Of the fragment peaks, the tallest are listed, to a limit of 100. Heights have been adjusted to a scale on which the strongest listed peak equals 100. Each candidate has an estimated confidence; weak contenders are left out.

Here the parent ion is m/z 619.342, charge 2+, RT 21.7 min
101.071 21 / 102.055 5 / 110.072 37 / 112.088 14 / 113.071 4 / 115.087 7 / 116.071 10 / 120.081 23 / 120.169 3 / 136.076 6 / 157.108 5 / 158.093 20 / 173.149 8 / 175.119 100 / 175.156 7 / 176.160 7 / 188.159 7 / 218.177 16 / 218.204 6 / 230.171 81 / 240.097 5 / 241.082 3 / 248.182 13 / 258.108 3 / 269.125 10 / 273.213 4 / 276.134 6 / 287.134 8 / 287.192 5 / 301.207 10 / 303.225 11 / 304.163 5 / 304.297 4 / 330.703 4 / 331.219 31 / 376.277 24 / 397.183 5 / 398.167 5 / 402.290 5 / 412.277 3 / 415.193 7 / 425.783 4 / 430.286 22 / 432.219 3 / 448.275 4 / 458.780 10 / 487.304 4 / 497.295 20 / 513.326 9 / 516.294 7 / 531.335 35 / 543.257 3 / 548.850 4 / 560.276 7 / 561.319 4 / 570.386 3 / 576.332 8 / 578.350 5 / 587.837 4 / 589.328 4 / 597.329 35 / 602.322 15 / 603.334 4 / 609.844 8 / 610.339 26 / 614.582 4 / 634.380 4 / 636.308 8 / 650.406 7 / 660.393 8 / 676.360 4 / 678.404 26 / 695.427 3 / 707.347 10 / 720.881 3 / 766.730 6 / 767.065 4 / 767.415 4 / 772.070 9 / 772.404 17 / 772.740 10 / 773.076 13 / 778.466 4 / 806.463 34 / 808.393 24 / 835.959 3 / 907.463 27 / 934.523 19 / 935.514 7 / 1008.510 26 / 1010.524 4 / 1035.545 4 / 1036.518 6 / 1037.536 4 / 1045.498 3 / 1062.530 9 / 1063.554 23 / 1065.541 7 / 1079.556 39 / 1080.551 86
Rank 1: (+229.16)-TVTFQQER
Probability correct: 0.99
Mods: a TMT 6/10/11-plex tag on the N-terminus | Theoretical neutral mass: 1236.6665 Da | Backbone bonds with an ion: 7 of 7 | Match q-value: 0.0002 | Neutral mass: 1236.669 Da | Order not shown by the fragments: none
Fragment annotation: imm. Q 101.071 | imm. E 102.055 | imm. R-NH3 112.088 | imm. F 120.081 | y1-H2O 157.108 | y1-NH3 158.093 | y1 175.119 | intact tag 230.171 | y2-NH3 287.134 | a1 303.225 | y2 304.163 | b1 331.219 | a2 402.290 | b2-H2O 412.277 | y3-NH3 415.193 | b2 430.286 | y3 432.219 | b3-H2O 513.326 | b3 531.335 | y4-NH3 543.257 | y4 560.276 | precursor-H2O++ 610.339 | a4 650.406 | b4-H2O 660.393 | b4 678.404 | y5 707.347 | a5 778.466 | b5 806.463 | y6 808.393 | y7 907.463 | b6 934.523 | b7 1063.554

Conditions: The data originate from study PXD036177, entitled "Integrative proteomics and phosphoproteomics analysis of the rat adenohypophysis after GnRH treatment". In terms of species, the sample is from Rattus norvegicus. Conditions of this sample: material: adenohypophysis; multiplexed conditions: negative control and GnRH (gonadorelin) treated. Proteins were proteolysed with trypsin. Spectra from Q Exactive HF, fragmentation method HCD.